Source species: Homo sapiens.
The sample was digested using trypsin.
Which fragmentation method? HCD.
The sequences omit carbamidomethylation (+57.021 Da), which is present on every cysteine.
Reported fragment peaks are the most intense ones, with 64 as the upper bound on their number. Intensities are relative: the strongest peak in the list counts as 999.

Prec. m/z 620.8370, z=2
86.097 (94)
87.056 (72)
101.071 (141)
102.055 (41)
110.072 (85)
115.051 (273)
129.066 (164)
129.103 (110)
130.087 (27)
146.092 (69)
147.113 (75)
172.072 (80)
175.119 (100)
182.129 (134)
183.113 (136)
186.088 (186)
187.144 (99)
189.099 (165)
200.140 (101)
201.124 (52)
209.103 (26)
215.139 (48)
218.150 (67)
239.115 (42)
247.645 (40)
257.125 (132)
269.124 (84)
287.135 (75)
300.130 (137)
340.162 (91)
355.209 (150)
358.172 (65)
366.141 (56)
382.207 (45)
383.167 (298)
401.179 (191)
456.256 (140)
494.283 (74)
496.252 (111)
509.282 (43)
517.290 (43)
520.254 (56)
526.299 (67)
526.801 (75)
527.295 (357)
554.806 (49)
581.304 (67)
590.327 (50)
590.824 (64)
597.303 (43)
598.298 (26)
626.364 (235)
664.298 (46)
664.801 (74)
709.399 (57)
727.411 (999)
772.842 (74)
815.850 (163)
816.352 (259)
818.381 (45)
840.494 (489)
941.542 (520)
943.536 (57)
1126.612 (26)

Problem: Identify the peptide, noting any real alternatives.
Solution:
* [Carbamyl]-AGQTITVATHAK	99%

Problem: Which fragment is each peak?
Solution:
m/z 86.097: immonium L/I
m/z 87.056: a1
m/z 101.071: immonium Q
m/z 110.072: immonium H
m/z 115.051: b1
m/z 129.103: y1-H2O
m/z 130.087: y1-NH3
m/z 147.113: y1
m/z 172.072: b2
m/z 186.088: int. GQ
m/z 187.144: int. TI-CO
m/z 200.140: y2-H2O
m/z 201.124: y2-NH3
m/z 209.103: int. HA
m/z 215.139: int. TI
m/z 218.150: y2
m/z 239.115: int. TH
m/z 269.124: int. GQT-H2O
m/z 287.135: int. GQT
m/z 300.130: b3
m/z 355.209: y3
m/z 383.167: b4-H2O
m/z 401.179: b4
m/z 456.256: y4
m/z 496.252: b5-H2O
m/z 509.282: y5-H2O
m/z 526.299: y10-H2O(2+)
m/z 526.801: y10-H2O(2+)+i
m/z 527.295: y5
m/z 554.806: y11-H2O(2+)
m/z 597.303: b6-H2O
m/z 626.364: y6
m/z 709.399: y7-H2O
m/z 727.411: y7
m/z 840.494: y8
m/z 941.542: y9

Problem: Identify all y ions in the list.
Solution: y1, y2, y3, y4, y5, y6, y7, y8 and y9.

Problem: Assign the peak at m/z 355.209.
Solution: What appears at m/z 355.209 is y3, namely the last 3 residues (HAK), charge 1+.